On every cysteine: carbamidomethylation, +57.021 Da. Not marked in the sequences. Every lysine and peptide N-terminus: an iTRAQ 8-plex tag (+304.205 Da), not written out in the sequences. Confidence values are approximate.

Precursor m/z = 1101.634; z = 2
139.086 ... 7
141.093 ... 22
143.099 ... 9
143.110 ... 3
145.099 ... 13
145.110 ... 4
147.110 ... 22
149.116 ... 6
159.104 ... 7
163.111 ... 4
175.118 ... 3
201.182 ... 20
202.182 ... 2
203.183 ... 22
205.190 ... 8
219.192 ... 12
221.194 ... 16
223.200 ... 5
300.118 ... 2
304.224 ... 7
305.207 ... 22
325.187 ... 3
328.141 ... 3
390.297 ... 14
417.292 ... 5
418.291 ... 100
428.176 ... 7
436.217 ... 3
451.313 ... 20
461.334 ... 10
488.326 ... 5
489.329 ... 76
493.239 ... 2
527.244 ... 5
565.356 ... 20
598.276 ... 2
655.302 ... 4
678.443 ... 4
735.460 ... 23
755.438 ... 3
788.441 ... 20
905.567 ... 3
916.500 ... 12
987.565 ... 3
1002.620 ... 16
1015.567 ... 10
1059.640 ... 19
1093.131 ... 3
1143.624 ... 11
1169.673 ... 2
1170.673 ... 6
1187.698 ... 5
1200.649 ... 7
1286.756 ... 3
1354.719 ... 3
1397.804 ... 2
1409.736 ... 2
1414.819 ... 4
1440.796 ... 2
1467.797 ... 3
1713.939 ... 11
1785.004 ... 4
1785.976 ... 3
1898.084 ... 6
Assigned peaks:
y1 451.31
y2 565.36
y3 678.44
y4 735.46
y6 905.57
y7 1002.62
y8 1059.64
y9 1187.70
y10 1286.76
y11 1414.82
y14 1713.94
b1 418.29
b2 489.33
b5 788.44
b6 916.50
b7 1015.57
b8 1143.62
b9 1200.65
b11 1354.72
b12 1467.80
y9-NH3 1170.67
y11-NH3 1397.80
a1 390.30
a2 461.33
a7 987.57
precursor-NH3^2 1093.13
PSD internal 300.12
GPGI internal 325.19
PSDQ internal 428.18
PSDQV internal 527.24
PSDQVQ internal 655.30
First choice: LAPSDQVQGPGIGINK
Estimated probability: 99%
Mods: only the fixed ones
Matched intensity: 63%
Backbone bonds with an ion: 13 of 15
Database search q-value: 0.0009
From protein: Aminopeptidase (C7M84_014558, A0A423ST31)

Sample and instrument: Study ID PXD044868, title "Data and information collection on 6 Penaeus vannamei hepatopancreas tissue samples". Sample: Penaeus vannamei. Recorded for this sample: material: hepatopancreas; treatment: white spot syndrome virus infection; time: 12 h post infection. The proteins were cleaved with trypsin. Acquisition was done on Q Exactive HF.